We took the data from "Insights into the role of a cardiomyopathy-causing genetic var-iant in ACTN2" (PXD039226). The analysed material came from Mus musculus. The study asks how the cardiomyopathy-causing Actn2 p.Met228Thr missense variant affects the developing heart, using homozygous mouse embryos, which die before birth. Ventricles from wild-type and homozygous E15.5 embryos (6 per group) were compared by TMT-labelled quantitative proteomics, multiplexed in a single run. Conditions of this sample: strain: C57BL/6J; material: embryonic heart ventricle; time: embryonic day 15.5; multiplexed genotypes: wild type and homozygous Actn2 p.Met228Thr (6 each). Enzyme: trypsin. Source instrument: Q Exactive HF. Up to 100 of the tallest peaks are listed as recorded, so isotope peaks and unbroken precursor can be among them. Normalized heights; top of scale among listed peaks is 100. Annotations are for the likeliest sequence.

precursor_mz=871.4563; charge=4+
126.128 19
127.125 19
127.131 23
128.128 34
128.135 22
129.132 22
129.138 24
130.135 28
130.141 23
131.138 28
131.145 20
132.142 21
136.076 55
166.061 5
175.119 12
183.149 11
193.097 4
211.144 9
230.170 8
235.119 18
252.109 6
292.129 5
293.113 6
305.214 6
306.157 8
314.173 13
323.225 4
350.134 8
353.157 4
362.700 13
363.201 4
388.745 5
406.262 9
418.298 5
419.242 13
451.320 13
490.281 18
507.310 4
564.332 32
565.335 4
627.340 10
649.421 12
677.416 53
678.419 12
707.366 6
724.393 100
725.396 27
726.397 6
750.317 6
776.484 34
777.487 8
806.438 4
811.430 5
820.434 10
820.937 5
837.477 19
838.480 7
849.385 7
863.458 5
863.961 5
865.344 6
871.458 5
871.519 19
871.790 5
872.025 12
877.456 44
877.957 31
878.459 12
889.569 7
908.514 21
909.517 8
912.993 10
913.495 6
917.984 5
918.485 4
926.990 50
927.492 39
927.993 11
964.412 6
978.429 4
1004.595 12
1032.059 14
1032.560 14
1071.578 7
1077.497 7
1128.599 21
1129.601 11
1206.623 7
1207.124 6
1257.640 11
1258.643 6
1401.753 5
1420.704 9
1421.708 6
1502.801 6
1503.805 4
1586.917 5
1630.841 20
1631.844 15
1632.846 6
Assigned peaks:
y1 +R	175.119
y2 +M	306.157
y3 +I	419.242
y4 +A	490.281
y5 +H	627.340
y5++	314.173
y6 +P	724.393
y6++	362.700
y7 +L	837.477
y8 +A	908.514
y9 +Y	1071.578
y10 +G	1128.599
y11 +E	1257.640
y12 +Y	1420.704
y14 +PI	1630.841
b1 +[+304.2071]-T	406.262
b2 +T	507.310
b3 +G	564.332
b4 +I	677.416
b5 +V	776.484
b6 +L	889.569
b7 +D	1004.595
b12	1401.753
b13 +T	1502.801
b14++ +H	820.434
b15++ +N	877.456
b16++ +V	926.990
b18++ +PI	1032.059
b21++ +YEG	1206.623
y6-NH3	707.366
b14-H2O++	811.430
b16-H2O++	917.984
a4	649.421
prec++++	871.458
internal-PI-CO	183.149
internal-PI	211.144
internal-PH	235.119
internal-HN	252.109
internal-GYA	292.129
internal-YE	293.113
internal-YEG	350.134
internal-THN	353.157
imm Y	136.076
tag ion	305.214
reporter	126.128
reporter	127.125
reporter	127.131
reporter	128.128
reporter	128.135
reporter	129.132
reporter	129.138
reporter	130.135
reporter	130.141
reporter	131.138
reporter	131.145
reporter	132.142
y6++ isotope	363.201
b3 isotope	565.335
b4 isotope	678.419
y6 isotope	725.396
y6 2nd isotope	726.397
b5 isotope	777.487
b14++ isotope	820.937
y7 isotope	838.480
b15++ isotope	877.957
b15++ 2nd isotope	878.459
y8 isotope	909.517
b16-H2O++ isotope	918.485
b16++ isotope	927.492
b16++ 2nd isotope	927.993
b18++ isotope	1032.560
y10 isotope	1129.601
b21++ isotope	1207.124
y11 isotope	1258.643
y12 isotope	1421.708
b13 isotope	1503.805
y14 isotope	1631.844
y14 2nd isotope	1632.846
First choice: [+304.2071]-TTGIVLDSGD[-18.0106]GVTHNVPIYEGYALPHAIMR
Assignment confidence: 70%
Lower-ranked matches: [+304.2071]-TTGIVLDS[-18.0106]GDGVTHNVPIYEGYALPHAIMR (10%); another sequence or form (20%)
These differ only in where the modification sits.
Measured neutral mass: 3481.796 Da